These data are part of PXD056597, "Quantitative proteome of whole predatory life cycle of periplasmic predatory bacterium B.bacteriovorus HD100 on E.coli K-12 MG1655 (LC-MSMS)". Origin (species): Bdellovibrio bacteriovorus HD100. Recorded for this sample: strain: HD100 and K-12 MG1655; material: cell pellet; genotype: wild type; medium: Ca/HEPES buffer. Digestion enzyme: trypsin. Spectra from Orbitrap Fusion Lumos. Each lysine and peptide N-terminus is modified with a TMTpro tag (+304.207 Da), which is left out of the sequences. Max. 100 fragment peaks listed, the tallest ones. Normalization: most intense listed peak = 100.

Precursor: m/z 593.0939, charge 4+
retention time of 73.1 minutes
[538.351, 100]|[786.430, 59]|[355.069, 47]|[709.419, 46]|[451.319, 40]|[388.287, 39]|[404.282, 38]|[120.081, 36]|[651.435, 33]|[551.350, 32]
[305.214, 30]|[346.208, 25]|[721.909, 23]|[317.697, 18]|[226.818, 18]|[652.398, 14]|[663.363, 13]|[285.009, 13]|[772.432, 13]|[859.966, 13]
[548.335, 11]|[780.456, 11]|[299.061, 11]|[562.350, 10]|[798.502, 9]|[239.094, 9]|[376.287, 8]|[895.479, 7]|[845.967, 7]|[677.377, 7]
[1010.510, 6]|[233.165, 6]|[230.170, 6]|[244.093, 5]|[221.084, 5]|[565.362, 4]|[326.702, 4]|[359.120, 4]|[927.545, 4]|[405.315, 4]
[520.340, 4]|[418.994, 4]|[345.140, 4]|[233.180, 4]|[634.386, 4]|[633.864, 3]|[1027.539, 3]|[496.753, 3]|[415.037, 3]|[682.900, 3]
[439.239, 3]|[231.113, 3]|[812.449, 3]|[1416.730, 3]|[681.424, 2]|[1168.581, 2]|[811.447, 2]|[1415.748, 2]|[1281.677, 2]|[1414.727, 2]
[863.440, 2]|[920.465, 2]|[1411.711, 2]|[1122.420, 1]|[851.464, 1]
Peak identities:
451.319: y1 +K
538.351: y2 +S
651.435: y3 +L
798.502: y4 +F
927.545: y5 +E
404.282: b1 +V
551.350: b2 +F
652.398: b3 +T
709.419: b4 +G
780.456: b5 +A
895.479: b6 +D
1010.510: b7 +D
721.909: b8^2 +K
786.430: b9^2 +E
859.966: b10^2 +F
520.340: y2-H2O
634.386: b3-H2O
376.287: a1
681.424: a4
244.093: int(GAD)
345.140: int(TGAD)
359.120: int(GADD)
548.335: int(DK)
562.350: int(KE)
663.363: int(DDK)
677.377: int(DKE)
120.081: imm(F)
305.214: intact tag
Peptide call: VFTGADDKEFLSK
ID confidence: 99%
Competing matches: n/a
PTMs: only the fixed ones; Molecular formula: C90[13C]21H176N18[15N]6O31; Bond coverage: 12 of 12; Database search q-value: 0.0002; Species: Bdellovibrio bacteriovorus; Precursor neutral mass: 2368.346 Da; Residues the ladder does not order: none